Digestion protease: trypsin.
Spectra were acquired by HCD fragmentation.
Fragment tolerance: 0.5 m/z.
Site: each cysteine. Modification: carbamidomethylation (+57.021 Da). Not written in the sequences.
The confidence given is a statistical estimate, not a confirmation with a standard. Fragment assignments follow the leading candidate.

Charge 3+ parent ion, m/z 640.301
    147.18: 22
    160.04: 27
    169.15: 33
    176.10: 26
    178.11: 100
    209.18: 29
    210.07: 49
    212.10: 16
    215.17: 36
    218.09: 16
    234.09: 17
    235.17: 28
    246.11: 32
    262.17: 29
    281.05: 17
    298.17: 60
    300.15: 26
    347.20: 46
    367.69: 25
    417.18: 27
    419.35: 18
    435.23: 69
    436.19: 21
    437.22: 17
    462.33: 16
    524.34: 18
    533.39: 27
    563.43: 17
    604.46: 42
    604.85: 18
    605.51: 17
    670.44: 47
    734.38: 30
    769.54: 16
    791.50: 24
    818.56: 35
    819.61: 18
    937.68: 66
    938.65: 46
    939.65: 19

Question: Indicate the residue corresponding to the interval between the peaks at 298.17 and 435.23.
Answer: Gap 137.06: histidine (H), residue mass 137.06.

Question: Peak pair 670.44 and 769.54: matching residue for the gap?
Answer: A difference of 99.10 is observed; it matches valine (V), residue mass 99.07.

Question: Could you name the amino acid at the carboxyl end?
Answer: It is lysine (K).

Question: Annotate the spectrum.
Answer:
147.18 → y1
262.17 → y2
462.33 → y4
533.39 → y5
670.44 → y6
769.54 → y7
937.68 → y9
347.20 → y10+++
298.17 → b2
435.23 → b3
218.09 → b3++
734.38 → b6
367.69 → b6++
417.18 → b3-H2O
436.19 → b3 iso1
938.65 → y9 iso1

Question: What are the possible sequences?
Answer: CHHPSDFTPAVHASLDK
Posterior probability: 0.99

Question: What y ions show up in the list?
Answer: y1, y2, y4, y5, y6, y7, y9 and y10.

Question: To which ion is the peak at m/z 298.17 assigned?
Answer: m/z 298.17, ion b2, the first 2 residues (CH), charge 1+.

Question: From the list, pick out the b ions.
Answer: b2, b3 and b6.